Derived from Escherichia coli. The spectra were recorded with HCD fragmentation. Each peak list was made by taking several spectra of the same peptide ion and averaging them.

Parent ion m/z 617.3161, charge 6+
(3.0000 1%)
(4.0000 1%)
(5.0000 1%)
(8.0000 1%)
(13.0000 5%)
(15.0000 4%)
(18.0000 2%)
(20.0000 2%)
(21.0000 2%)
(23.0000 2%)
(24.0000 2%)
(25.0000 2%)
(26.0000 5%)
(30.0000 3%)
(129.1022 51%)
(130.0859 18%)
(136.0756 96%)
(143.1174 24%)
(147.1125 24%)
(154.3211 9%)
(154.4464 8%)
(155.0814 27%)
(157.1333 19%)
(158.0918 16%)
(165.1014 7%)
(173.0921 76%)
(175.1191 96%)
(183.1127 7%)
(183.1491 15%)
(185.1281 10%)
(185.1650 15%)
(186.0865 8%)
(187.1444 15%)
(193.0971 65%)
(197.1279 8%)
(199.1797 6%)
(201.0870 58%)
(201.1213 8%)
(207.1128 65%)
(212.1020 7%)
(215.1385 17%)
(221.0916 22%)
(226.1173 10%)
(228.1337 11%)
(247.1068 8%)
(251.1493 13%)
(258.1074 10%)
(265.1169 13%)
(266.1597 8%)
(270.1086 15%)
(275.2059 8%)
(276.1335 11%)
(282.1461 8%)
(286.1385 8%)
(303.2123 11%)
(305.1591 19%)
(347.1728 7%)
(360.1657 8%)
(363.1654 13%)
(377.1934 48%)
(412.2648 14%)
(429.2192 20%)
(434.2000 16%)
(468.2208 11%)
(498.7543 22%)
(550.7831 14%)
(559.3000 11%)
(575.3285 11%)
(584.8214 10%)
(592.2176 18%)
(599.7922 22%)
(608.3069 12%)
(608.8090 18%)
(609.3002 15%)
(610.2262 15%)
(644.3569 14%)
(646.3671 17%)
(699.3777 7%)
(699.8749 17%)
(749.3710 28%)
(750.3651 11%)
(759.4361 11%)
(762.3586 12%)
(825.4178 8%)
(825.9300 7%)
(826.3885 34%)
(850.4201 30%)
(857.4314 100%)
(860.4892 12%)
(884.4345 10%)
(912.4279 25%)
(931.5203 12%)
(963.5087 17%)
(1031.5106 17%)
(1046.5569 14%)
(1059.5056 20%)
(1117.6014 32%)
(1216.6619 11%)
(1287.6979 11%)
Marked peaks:
y1: 147.1125
y2: 275.2059
y3: 412.2648
y4: 575.3285
y5: 646.3671
y6: 759.4361
y7: 860.4892
y8: 931.5203
y9: 1046.5569
y10: 1117.6014
y10++: 559.3000
y11: 1216.6619
y12: 1287.6979
y12++: 644.3569
y15++: 825.4178
y1-H2O: 129.1022
y1-NH3: 130.0859
y10-NH3++: 550.7831
y13-H2O++: 699.3777
y13-NH3++: 699.8749
b3-H2O: 429.2192
ADA internal: 258.1074
VAD internal: 286.1385
FQA internal: 347.1728
SFQ internal: 363.1654
SFQA internal: 434.2000
imm(Y): 136.0756
y15++ 13C: 825.9300
Top candidate: WFLEN(+0.98)GVSGIFNLGTGRAESFQAVADATLAYHKK
Match confidence: likely
Next best: WFLENGVSGIFN(+0.98)LGTGRAESFQAVADATLAYHKK [unlikely]
Too few site-determining ions to place the modification firmly.
Protein: ADP-L-glycero-D-manno-heptose-6-epimerase (hldD, P67910)
Position in protein: 223-256